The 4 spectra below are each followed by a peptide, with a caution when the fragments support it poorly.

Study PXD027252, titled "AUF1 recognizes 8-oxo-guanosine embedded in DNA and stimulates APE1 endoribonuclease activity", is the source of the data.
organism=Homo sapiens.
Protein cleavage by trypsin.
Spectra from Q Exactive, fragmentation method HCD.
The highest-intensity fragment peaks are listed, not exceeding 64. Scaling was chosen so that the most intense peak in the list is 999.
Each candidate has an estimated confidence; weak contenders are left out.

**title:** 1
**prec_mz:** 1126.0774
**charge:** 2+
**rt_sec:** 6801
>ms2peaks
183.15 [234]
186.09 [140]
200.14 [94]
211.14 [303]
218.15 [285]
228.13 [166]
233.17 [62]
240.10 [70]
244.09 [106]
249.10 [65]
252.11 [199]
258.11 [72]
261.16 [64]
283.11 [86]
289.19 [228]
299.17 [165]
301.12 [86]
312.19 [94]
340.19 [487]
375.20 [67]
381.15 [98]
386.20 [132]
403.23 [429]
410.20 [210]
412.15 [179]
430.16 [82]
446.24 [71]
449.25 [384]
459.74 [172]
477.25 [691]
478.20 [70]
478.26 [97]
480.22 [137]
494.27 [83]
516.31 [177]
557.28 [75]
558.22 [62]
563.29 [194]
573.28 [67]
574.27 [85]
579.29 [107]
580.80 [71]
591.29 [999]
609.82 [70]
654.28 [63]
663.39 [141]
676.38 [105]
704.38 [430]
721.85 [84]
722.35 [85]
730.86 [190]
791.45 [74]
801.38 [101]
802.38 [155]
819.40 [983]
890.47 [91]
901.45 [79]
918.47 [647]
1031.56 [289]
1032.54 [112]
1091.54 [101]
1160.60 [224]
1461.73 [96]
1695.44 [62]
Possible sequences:
  [+26.0157]-LGEHNIEVLEGNEQFINAAK (0.45)
Fragment assignments: {"200.14": "y2-H2O", "218.15": "y2", "283.11": "EGN-H2O internal", "289.19": "y3", "299.17": "INA internal", "301.12": "EGN internal", "375.20": "FIN internal", "381.15": "EHN internal", "386.20": "y4-NH3", "403.23": "y4", "446.24": "FINA internal", "516.31": "y5", "580.80": "b10++", "663.39": "y6", "721.85": "b13-H2O++", "722.35": "b13-NH3++", "730.86": "b13++", "791.45": "y7", "801.38": "b7-H2O", "802.38": "b7-NH3", "819.40": "b7", "890.47": "a8", "901.45": "b8-NH3", "918.47": "b8", "1031.56": "b9", "1091.54": "y10", "1160.60": "b10"}

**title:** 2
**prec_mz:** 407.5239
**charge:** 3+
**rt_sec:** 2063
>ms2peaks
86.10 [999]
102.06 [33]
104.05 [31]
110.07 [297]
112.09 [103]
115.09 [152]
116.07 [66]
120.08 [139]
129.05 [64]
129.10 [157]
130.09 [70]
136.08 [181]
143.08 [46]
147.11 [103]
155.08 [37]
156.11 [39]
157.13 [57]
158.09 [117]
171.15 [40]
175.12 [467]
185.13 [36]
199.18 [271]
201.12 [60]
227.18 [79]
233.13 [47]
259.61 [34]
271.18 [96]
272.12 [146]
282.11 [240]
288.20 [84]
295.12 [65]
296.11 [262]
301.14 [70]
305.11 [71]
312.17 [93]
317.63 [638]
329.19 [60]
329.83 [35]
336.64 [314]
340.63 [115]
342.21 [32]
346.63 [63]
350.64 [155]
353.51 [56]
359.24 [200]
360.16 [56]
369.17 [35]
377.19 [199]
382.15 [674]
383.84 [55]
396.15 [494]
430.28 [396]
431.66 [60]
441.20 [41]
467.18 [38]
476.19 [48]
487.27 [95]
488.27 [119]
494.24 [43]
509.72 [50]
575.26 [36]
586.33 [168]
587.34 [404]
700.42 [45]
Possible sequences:
  AAHLC[+57.0215]AEAALR + a calcium ion in place of two protons (+37.947 Da) (site open) (0.90)
Fragment assignments: {"86.10": "immonium L/I", "110.07": "immonium H", "112.09": "immonium R-NH3", "115.09": "a2", "143.08": "b2", "158.09": "y1-NH3", "175.12": "y1", "271.18": "y2-NH3", "288.20": "y2", "342.21": "y3-NH3", "359.24": "y3", "360.16": "y9+++", "383.84": "y10+++", "396.15": "b7++", "430.28": "y4", "431.66": "b8++", "467.18": "b9++", "575.26": "y10++"}

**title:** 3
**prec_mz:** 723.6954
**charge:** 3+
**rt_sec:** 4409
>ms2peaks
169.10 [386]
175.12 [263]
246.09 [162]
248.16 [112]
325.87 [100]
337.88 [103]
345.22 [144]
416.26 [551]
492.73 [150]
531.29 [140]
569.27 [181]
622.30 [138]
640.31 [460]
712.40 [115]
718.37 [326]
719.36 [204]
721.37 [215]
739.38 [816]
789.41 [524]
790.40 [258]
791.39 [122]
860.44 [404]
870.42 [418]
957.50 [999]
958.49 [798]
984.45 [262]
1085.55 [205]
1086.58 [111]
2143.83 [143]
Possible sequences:
  SGSHTVAVMNVGAPAAGMNAAVR with an M+1 precursor (0.80)
Fragment assignments: {"169.10": "AP internal", "175.12": "y1", "246.09": "MN internal", "345.22": "y3", "416.26": "y4", "492.73": "b10++", "569.27": "b6", "622.30": "b7-H2O", "640.31": "b7", "718.37": "y7", "721.37": "b8-H2O", "739.38": "b8", "789.41": "y8", "860.44": "y9", "870.42": "b9", "957.50": "y10", "984.45": "b10", "1085.55": "y12"}

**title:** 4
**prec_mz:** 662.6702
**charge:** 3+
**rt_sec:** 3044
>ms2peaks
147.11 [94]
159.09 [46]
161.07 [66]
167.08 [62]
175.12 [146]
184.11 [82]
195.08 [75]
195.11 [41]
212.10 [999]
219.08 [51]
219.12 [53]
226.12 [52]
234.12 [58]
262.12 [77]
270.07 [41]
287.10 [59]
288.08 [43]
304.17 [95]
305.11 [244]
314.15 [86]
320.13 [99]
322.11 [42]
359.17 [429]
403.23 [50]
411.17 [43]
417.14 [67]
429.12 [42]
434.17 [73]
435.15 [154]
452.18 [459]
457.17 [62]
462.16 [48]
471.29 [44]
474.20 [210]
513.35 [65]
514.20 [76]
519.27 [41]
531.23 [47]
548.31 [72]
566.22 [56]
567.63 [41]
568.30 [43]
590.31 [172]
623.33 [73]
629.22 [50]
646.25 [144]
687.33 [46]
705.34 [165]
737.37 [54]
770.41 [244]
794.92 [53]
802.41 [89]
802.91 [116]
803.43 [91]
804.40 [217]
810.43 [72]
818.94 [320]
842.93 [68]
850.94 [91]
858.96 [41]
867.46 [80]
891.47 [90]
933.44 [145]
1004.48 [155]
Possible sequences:
  GMPPPLR[+14.0157]GGPGGPGGPGGPM[+15.9949]GR (0.30)
Fragment assignments: {"161.07": "a2", "175.12": "y1", "567.63": "y19+++", "623.33": "y7-CH4SO", "687.33": "y7", "737.37": "y9-CH4SO", "770.41": "y18-CH4SO++", "802.41": "y18++", "802.91": "y18++ iso1", "803.43": "b8-NH3", "804.40": "b19++", "818.94": "y19-CH4SO++", "850.94": "y19++"}